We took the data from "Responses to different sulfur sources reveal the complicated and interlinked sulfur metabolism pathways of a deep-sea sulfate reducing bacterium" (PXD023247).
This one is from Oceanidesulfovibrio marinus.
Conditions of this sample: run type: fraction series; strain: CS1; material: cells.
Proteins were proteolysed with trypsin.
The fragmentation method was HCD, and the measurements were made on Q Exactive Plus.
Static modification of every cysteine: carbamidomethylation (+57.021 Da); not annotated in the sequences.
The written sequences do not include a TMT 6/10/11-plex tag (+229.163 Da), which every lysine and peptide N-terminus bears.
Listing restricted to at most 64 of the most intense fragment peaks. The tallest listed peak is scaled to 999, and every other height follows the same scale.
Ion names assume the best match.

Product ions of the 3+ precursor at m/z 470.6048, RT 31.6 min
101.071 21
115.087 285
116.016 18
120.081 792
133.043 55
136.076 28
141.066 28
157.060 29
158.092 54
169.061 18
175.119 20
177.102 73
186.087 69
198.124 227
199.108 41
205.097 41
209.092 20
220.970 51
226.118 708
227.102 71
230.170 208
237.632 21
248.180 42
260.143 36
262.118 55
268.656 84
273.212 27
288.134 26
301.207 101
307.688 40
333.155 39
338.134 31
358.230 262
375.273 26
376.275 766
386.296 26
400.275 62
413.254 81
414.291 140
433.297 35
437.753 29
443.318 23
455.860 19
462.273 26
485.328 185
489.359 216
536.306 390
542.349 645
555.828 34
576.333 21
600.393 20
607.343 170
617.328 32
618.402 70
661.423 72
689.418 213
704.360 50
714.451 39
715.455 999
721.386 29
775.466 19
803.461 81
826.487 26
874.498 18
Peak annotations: 376.275 is y1; 536.306 is y2; 268.656 is y2(2+); 607.343 is y3; 721.386 is y4; 301.207 is b1; 414.291 is b2; 485.328 is b3; 542.349 is b4; 689.418 is b5; 803.461 is b6; 874.498 is b7; 260.143 is y2-17(2+); 704.360 is y4-17; 273.212 is a1; 386.296 is a2; 661.423 is a5; 775.466 is a6; 158.092 is internal-NA-28; 177.102 is internal-GF-28; 186.087 is internal-NA; 205.097 is internal-GF; 262.118 is internal-FN; 333.155 is internal-FNA; 120.081 is imm. F; 133.043 is imm. C(cam); 230.170 is whole tag
Top hit: AIAGFNACK (0.99)
Mods: only the fixed ones
Chemical formula: C57[13C]8H106N14[15N]2O16S
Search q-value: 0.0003
Organism: Oceanidesulfovibrio marinus
Observed mass: 1408.793 Da